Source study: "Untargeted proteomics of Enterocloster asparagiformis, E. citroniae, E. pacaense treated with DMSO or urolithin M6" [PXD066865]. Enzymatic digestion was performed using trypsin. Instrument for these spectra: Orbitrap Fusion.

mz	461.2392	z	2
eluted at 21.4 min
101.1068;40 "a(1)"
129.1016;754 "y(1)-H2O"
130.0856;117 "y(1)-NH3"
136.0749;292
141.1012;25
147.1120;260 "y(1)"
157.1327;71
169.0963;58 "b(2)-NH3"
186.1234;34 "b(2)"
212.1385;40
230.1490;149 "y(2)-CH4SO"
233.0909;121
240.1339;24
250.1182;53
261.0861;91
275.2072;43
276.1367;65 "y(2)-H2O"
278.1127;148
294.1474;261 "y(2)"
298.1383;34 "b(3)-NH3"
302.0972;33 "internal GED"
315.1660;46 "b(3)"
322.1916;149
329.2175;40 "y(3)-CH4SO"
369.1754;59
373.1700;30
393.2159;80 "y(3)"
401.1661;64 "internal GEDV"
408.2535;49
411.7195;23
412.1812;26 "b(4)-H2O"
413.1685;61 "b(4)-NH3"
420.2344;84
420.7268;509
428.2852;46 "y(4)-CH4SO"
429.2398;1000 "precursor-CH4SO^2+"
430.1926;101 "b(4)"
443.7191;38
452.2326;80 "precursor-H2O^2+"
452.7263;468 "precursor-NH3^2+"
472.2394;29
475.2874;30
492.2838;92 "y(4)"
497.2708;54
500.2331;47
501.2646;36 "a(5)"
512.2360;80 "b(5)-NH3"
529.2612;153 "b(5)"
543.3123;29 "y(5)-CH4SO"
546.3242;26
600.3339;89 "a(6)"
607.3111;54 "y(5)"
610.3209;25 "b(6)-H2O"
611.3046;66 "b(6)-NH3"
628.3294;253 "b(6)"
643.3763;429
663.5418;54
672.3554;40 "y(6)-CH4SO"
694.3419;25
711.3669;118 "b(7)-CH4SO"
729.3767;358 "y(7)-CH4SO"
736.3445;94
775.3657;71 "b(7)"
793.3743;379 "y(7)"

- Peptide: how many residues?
  Residues: 8.

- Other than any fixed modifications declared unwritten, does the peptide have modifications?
  Yes. To report: oxidation on M7.

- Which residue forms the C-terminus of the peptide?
  Lysine (K)

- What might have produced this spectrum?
  KGEDVVM[Oxidation]K
Match probability: 0.99

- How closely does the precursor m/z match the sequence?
  We calculate m/z 461.2391, so the error is +0.1 ppm.

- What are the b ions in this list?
  b2, b3, b4, b5, b6 and b7.

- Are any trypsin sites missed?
  The enzyme failed to cut after K1, giving a count of 1.